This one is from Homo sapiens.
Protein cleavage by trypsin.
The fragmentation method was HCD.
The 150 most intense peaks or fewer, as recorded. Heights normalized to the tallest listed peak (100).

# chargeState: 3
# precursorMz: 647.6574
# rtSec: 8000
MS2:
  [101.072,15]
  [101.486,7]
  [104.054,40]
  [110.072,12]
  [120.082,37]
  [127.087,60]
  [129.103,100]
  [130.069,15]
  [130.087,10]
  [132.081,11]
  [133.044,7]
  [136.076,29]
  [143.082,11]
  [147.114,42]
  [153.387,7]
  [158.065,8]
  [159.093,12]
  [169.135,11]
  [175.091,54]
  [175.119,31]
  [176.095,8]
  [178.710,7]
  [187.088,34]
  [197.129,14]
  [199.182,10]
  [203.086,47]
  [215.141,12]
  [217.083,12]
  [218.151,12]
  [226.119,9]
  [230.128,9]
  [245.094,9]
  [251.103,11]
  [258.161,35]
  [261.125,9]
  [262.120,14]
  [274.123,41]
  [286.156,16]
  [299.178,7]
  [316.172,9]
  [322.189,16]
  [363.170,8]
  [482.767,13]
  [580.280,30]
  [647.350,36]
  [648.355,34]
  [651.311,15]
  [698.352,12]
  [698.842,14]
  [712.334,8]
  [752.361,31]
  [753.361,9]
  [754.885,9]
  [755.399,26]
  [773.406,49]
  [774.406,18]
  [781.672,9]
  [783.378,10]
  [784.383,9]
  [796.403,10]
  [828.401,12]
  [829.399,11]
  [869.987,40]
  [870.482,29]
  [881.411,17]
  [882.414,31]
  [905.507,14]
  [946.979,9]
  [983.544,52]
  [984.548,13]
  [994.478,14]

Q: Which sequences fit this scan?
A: VWM[Oxidation]LTGDKLETATC[Carbamidomethyl]TAK, 0.99

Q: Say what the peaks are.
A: y1 147.114; y2 218.151; y5 580.280; y6 651.311; y7 752.361; y8 881.411; y9 994.478; y13++ 698.352; y14++ 754.885; y15++ 828.401; b2 286.156; y1-H2O 129.103; y1-NH3 130.087; y15-CH4SO++ 796.403; a2 258.161; imm M 104.054; imm C(cam) 133.044; imm W 159.093; y7 isotope 753.361